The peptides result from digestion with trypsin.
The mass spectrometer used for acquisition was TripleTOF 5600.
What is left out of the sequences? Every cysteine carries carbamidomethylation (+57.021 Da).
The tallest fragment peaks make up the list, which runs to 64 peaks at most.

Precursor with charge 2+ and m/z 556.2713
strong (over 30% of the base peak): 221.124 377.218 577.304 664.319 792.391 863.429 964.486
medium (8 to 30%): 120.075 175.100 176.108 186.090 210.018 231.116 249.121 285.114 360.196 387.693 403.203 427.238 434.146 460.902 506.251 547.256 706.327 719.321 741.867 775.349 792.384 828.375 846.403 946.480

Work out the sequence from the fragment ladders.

The precursor's neutral mass is 1110.528 Da, given m/z 556.2713 and charge 2+.

y ions read from the C-terminal end; the starting point is water plus a proton (19.018):
y(n) 377.218: +358.200 = residues left unassigned
y(n) 506.251: +129.033 = E
y(n) 577.304: +71.053 = A
y(n) 664.319: +87.015 = S
y(n) 792.384: +128.065 = Q
y(n) 863.429: +71.045 = A
y(n) 964.486: +101.057 = T
Taking the last y ion from MH+ leaves 147.05 = F

Partial sequence: FTAQSAE{358.200}.

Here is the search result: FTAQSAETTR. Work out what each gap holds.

- TTR: calculated 358.196, observed 358.200
Its calculated mass is 1110.531 Da, and the precursor gives 1110.528.

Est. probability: 99%
Annotated peaks: 231.116 = b2-H2O, 249.121 = b2, 377.218 = y3, 387.693 = y7-H2O 2+, 506.251 = y4, 577.304 = y5, 664.319 = y6, 775.349 = y7-NH3, 792.384 = y7, 846.403 = y8-NH3, 863.429 = y8, 964.486 = y9